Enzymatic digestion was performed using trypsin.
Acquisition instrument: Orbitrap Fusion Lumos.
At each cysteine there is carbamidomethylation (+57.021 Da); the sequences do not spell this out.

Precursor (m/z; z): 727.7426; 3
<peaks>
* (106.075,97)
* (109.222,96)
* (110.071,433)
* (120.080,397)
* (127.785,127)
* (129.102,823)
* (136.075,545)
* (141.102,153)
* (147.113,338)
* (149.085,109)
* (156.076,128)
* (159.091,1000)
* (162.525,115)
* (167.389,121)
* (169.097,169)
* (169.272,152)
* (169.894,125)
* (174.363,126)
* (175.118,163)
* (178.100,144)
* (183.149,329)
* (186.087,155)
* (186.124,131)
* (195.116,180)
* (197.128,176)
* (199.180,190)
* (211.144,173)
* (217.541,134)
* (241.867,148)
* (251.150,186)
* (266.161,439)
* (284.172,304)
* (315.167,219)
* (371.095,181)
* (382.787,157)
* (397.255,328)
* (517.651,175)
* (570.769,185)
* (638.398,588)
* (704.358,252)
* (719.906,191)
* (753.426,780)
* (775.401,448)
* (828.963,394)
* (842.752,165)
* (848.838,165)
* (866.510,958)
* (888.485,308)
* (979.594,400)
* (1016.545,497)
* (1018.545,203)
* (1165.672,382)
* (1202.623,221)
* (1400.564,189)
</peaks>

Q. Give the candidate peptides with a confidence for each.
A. AKDFELAIQWLIDAGIIHK
Assignment confidence: 99%
Competing matches: none close

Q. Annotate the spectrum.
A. 110.071 imm. H; 120.080 imm. F; 129.102 y1-18; 147.113 y1; 159.091 imm. W; 251.150 int. IH; 266.161 y2-18; 284.172 y2; 315.167 b3; 397.255 y3; 638.398 y6; 704.358 b6; 753.426 y7; 775.401 b7; 866.510 y8; 888.485 b8; 979.594 y9; 1016.545 b9; 1165.672 y10; 1202.623 b10